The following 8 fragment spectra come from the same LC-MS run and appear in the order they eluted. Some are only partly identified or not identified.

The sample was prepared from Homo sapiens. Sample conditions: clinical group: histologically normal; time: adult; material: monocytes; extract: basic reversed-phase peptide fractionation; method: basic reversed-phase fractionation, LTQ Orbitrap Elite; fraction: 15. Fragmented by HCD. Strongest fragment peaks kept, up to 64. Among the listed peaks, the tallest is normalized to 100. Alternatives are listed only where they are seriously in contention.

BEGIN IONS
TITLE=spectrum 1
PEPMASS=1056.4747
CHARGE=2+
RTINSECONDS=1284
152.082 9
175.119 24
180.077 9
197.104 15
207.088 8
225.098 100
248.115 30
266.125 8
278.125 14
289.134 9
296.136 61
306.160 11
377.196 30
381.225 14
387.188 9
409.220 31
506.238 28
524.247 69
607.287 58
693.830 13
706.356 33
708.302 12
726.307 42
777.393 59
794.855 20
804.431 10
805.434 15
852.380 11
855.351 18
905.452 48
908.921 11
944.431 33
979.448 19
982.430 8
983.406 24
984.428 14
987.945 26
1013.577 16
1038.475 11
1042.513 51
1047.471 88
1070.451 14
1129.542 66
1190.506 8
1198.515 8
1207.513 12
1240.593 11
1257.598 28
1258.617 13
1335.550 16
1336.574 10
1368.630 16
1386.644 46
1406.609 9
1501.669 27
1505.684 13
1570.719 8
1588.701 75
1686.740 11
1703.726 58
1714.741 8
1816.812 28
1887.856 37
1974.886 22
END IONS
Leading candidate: HSALDSDEQSHQAVTEAMR
Certainty: confident, 99%
Ion assignments: y1+ (175.119) | y2+ (306.160) | y3+ (377.196) | y4+ (506.238) | y5+ (607.287) | y6+ (706.356) | y7+ (777.393) | y8+ (905.452) | y9+ (1042.513) | y10+ (1129.542) | y11+ (1257.598) | y12+ (1386.644) | y12++ (693.830) | y13+ (1501.669) | y14+ (1588.701) | y14++ (794.855) | y15+ (1703.726) | y16+ (1816.812) | y16++ (908.921) | y17+ (1887.856) | y17++ (944.431) | y18+ (1974.886) | y18++ (987.945) | b2+ (225.098) | b3+ (296.136) | b4+ (409.220) | b5+ (524.247) | b7+ (726.307) | b8+ (855.351) | b9+ (983.406) | b12+ (1335.550) | y2-NH3+ (289.134) | y12-H2O+ (1368.630) | b2-H2O+ (207.088) | b3-H2O+ (278.125) | b7-H2O+ (708.302) | a2+ (197.104) | a4+ (381.225) | precursor-H2O++ (1047.471) | HQ internal (266.125) | SALD internal (387.188)

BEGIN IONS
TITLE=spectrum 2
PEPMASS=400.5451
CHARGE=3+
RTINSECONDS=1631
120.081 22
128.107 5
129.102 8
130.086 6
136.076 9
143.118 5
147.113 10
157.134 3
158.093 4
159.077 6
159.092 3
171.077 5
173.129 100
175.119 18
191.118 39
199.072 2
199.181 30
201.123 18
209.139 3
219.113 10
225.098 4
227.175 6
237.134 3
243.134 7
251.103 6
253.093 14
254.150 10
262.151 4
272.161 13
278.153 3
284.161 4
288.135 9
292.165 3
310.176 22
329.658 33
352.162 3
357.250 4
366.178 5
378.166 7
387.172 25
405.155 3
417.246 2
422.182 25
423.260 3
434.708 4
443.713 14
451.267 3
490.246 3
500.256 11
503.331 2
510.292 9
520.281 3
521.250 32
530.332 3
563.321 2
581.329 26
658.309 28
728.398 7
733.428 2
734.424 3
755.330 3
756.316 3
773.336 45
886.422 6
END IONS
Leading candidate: SLLIDHVC[Carbamidomethyl]SR
Certainty: confident, 99%
Ion assignments: y1+ (175.119) | y2+ (262.151) | y3+ (422.182) | y4+ (521.250) | y5+ (658.309) | y5++ (329.658) | y6+ (773.336) | y6++ (387.172) | y7+ (886.422) | y7++ (443.713) | y8++ (500.256) | b2+ (201.123) | y1-NH3+ (158.093) | y3-NH3+ (405.155) | y6-H2O+ (755.330) | y6-NH3+ (756.316) | y6-H2O++ (378.166) | y7-H2O++ (434.708) | a2+ (173.129) | LL-CO internal (199.181) | HV-CO internal (209.139) | DH-CO internal (225.098) | LL internal (227.175) | HV internal (237.134) | DH internal (253.093) | DHV internal (352.162) | IDH internal (366.178)

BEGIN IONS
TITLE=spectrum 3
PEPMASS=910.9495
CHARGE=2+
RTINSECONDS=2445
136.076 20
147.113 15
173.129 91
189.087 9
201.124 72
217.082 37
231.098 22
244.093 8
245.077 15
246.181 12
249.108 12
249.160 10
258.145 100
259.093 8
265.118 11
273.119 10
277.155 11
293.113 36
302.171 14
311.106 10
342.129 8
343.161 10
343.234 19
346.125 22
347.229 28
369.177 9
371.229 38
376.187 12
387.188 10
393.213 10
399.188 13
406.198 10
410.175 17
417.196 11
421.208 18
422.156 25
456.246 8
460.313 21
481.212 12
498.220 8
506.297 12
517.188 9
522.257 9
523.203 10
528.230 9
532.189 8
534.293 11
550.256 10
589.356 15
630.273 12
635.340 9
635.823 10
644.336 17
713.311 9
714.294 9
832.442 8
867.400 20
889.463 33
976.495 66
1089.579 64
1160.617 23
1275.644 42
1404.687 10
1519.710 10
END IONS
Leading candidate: SLTDEN[Deamidated]ALSGNEELTVK
Certainty: leaning, 70%
Could also be: SLTDENALSGNEELTVK as its M+1 isotope [doubtful, 20%]
Either deamidation, or the instrument picked a heavier isotope.
Ion assignments, taking the likeliest candidate: y1+ (147.113) | y2+ (246.181) | y3+ (347.229) | y4+ (460.313) | y5+ (589.356) | y7+ (832.442) | y8+ (889.463) | y9+ (976.495) | y10+ (1089.579) | y11+ (1160.617) | y12+ (1275.644) | y13+ (1404.687) | y14+ (1519.710) | b2+ (201.124) | b3+ (302.171) | b4+ (417.196) | b4-H2O+ (399.188) | b5-H2O+ (528.230) | b7-H2O+ (714.294) | a2+ (173.129) | TD-CO internal (189.087) | TD internal (217.082) | EE-CO internal (231.098) | NE internal (244.093) | DE internal (245.077) | LSG internal (258.145) | EE internal (259.093) | TDE internal (346.125) | N[Deamidated]ALS internal (387.188)

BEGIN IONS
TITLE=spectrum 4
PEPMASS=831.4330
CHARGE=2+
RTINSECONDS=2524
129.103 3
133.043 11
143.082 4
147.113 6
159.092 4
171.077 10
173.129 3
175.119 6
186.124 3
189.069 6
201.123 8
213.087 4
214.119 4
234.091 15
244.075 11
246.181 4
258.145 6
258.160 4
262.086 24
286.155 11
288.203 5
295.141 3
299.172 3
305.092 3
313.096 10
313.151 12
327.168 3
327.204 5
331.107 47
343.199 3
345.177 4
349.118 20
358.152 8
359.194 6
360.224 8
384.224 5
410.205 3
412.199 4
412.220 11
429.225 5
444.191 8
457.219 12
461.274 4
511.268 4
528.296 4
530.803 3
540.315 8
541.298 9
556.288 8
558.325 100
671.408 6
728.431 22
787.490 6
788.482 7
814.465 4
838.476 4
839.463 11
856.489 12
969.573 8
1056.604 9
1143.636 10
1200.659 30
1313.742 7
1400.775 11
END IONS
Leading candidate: C[Carbamidomethyl]TSLGSSIQGLPTNVK
Certainty: confident, 99%
Ion assignments: y1+ (147.113) | y2+ (246.181) | y3+ (360.224) | y4+ (461.274) | y5+ (558.325) | y6+ (671.408) | y7+ (728.431) | y8+ (856.489) | y9+ (969.573) | y10+ (1056.604) | y11+ (1143.636) | y12+ (1200.659) | y13+ (1313.742) | y14+ (1400.775) | b2+ (262.086) | b3+ (349.118) | y1-H2O+ (129.103) | y3-NH3+ (343.199) | y5-H2O+ (540.315) | y5-NH3+ (541.298) | y8-H2O+ (838.476) | y8-NH3+ (839.463) | b2-H2O+ (244.075) | b3-H2O+ (331.107) | b4-H2O+ (444.191) | a1+ (133.043) | a2+ (234.091) | SL-CO internal (173.129) | NV-CO internal (186.124) | SL internal (201.123) | NV internal (214.119) | SLG internal (258.145) | PTN-H2O internal (295.141) | IQG internal (299.172) | PTN internal (313.151) | SLGS internal (345.177) | TSLG internal (359.194) | PTNV internal (412.220)

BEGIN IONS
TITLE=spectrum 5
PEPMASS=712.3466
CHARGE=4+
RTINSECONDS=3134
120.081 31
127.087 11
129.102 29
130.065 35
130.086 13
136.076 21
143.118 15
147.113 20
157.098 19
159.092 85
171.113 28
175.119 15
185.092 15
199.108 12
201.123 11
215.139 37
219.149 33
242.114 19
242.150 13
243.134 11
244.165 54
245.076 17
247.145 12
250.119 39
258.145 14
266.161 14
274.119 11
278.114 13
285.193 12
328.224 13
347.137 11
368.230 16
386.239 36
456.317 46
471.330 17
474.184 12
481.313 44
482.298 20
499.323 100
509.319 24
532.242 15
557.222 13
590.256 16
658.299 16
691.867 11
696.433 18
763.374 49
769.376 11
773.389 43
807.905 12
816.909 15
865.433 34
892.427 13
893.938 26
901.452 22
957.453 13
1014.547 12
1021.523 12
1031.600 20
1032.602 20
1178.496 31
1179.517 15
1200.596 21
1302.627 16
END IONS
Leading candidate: VAADESTISWGPSPTFGELGYGDHKPK
Certainty: fairly confident, 90%
Ion assignments: y1+ (147.113) | y2+ (244.165) | y4+ (509.319) | y8+ (901.452) | y9+ (1014.547) | y11+ (1200.596) | y14++ (773.389) | y15++ (816.909) | y16++ (865.433) | y17++ (893.938) | b2+ (171.113) | b3+ (242.150) | y1-H2O+ (129.102) | y1-NH3+ (130.086) | y15-H2O++ (807.905) | b8-H2O+ (769.376) | a2+ (143.118) | GPS internal (242.114) | GYG internal (278.114) | PTFGE internal (532.242) | imm(F) (120.081) | imm(Y) (136.076) | imm(W) (159.092)

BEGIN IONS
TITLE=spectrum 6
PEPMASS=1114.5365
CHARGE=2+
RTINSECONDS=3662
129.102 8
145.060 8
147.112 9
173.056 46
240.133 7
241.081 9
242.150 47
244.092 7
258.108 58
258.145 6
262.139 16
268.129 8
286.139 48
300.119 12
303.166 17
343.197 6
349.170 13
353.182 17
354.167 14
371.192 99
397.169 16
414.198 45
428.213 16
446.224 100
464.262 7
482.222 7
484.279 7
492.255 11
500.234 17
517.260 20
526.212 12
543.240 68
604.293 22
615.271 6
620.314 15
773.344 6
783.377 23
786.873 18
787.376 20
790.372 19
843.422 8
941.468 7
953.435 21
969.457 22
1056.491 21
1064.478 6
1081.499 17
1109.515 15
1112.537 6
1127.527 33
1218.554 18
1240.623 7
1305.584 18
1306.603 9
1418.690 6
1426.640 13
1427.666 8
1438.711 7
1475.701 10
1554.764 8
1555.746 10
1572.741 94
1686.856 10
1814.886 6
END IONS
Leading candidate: [Carbamyl]-ELQELPGLSHQYWSAPSDK
Certainty: confident, 99%
Ion assignments: y1+ (147.112) | y2+ (262.139) | y3+ (349.170) | y4+ (446.224) | y5+ (517.260) | y6+ (604.293) | y7+ (790.372) | y8+ (953.435) | y9+ (1081.499) | y10+ (1218.554) | y11+ (1305.584) | y13+ (1475.701) | y14+ (1572.741) | y14++ (786.873) | y15++ (843.422) | b1+ (173.056) | b2+ (286.139) | b3+ (414.198) | b4+ (543.240) | y1-H2O+ (129.102) | y4-H2O+ (428.213) | y5-NH3+ (500.234) | y7-NH3+ (773.344) | b2-H2O+ (268.129) | b3-NH3+ (397.169) | b4-NH3+ (526.212) | a1+ (145.060) | a2+ (258.145) | LQ internal (242.150) | QE internal (258.108) | PSD internal (300.119) | LQE-H2O internal (353.182) | LQE internal (371.192) | LQEL internal (484.279) | PGLSH internal (492.255) | HQYW internal (615.271) | PGLSHQ internal (620.314) | y14++ M+1 (787.376)

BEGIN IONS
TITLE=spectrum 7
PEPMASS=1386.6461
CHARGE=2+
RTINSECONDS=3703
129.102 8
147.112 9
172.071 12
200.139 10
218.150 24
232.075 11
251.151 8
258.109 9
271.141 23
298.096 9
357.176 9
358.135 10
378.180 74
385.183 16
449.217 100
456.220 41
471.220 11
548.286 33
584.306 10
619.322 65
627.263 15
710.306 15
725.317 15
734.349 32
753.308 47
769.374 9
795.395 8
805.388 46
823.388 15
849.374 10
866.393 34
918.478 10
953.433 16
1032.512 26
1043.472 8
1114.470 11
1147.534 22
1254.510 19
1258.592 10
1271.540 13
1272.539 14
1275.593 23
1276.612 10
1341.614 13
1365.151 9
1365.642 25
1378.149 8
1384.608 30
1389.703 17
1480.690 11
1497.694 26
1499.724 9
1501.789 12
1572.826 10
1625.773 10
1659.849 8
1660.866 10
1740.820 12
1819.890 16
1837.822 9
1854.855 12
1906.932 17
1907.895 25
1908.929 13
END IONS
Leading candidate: [Carbamyl]-GAVNAC[Carbamidomethyl]HLSC[Carbamidomethyl]SALLQDNIADAVAC[Carbamidomethyl]AK
Certainty: confident, 99%
Ion assignments: y1+ (147.112) | y2+ (218.150) | y3+ (378.180) | y4+ (449.217) | y5+ (548.286) | y6+ (619.322) | y7+ (734.349) | y8+ (805.388) | y9+ (918.478) | y10+ (1032.512) | y11+ (1147.534) | y12+ (1275.593) | y14+ (1501.789) | y15+ (1572.826) | y16+ (1659.849) | y17+ (1819.890) | b2+ (172.071) | b3+ (271.141) | b4+ (385.183) | b5+ (456.220) | b7+ (753.308) | b8+ (866.393) | b9+ (953.433) | b12+ (1271.540) | b13+ (1384.608) | b14+ (1497.694) | b15+ (1625.773) | y1-H2O+ (129.102) | y2-H2O+ (200.139) | y12-NH3+ (1258.592) | b8-NH3+ (849.374) | b12-NH3+ (1254.510) | b14-NH3+ (1480.690) | b17-NH3+ (1837.822) | a7+ (725.317) | precursor-NH3++ (1378.149) | AC[Carbamidomethyl] internal (232.075) | HL internal (251.151) | ADA internal (258.109) | C[Carbamidomethyl]H internal (298.096) | LQD internal (357.176) | QDN internal (358.135) | LQDN internal (471.220) | b12+ M+1 (1272.539) | y16+ M+1 (1660.866)

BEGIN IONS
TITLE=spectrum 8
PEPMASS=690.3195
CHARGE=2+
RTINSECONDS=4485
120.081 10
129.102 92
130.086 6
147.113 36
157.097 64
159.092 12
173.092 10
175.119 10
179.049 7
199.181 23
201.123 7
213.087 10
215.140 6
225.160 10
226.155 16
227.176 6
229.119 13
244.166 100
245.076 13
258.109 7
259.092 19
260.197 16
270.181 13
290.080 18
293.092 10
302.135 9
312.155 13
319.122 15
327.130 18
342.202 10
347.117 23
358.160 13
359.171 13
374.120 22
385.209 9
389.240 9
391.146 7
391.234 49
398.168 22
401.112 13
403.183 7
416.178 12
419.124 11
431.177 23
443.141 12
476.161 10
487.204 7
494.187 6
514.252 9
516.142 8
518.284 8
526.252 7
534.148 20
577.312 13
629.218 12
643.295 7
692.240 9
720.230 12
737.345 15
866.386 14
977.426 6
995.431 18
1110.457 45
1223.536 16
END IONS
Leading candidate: [Carbamyl]-LLDEEC[Carbamidomethyl]WFPK
Certainty: confident, 99%
Ion assignments: y1+ (147.113) | y2+ (244.166) | y3+ (391.234) | y4+ (577.312) | y5+ (737.345) | y6+ (866.386) | y7+ (995.431) | y8+ (1110.457) | y9+ (1223.536) | b1+ (157.097) | b2+ (270.181) | b3+ (385.209) | b4+ (514.252) | b5+ (643.295) | y1-NH3+ (130.086) | y2-H2O+ (226.155) | y7-H2O+ (977.426) | a1+ (129.102) | LD-CO internal (201.123) | LD internal (229.119) | DE internal (245.076) | EE internal (259.092) | EC[Carbamidomethyl] internal (290.080) | C[Carbamidomethyl]W-CO internal (319.122) | C[Carbamidomethyl]W internal (347.117) | LDE internal (358.160) | DEE internal (374.120) | EEC[Carbamidomethyl]-H2O internal (401.112) | EEC[Carbamidomethyl] internal (419.124) | EC[Carbamidomethyl]W internal (476.161) | LDEE internal (487.204) | C[Carbamidomethyl]WF internal (494.187) | DEEC[Carbamidomethyl] internal (534.148) | imm(F) (120.081) | imm(W) (159.092)